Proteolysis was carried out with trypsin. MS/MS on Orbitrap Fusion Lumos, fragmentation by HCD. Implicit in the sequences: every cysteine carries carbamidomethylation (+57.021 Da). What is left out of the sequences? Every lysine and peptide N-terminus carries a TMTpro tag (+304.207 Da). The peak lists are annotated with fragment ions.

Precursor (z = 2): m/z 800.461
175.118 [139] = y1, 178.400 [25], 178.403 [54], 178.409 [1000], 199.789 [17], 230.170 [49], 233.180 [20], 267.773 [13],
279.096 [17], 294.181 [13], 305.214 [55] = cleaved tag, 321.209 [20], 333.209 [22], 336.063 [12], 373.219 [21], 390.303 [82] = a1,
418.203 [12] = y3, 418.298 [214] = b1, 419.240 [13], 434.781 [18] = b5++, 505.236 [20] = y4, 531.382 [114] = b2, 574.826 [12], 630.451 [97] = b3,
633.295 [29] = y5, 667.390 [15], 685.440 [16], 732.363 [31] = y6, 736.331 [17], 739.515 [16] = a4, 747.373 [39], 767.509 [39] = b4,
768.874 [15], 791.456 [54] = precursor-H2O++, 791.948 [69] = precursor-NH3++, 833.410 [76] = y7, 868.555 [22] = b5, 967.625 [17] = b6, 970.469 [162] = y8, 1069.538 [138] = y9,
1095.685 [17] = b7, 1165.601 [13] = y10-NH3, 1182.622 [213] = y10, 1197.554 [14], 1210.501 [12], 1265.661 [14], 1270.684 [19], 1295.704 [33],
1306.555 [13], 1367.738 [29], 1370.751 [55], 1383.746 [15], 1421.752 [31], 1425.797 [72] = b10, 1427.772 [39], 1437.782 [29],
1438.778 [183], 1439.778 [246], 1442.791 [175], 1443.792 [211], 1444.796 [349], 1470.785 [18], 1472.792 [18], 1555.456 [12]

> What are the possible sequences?
IIVHTVQSQDR (prob. 99%)

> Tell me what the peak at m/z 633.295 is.
You are looking at y5 at m/z 633.295, which corresponds to the last 5 residues (QSQDR), charge 1+.

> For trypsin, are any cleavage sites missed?
No missed cleavages.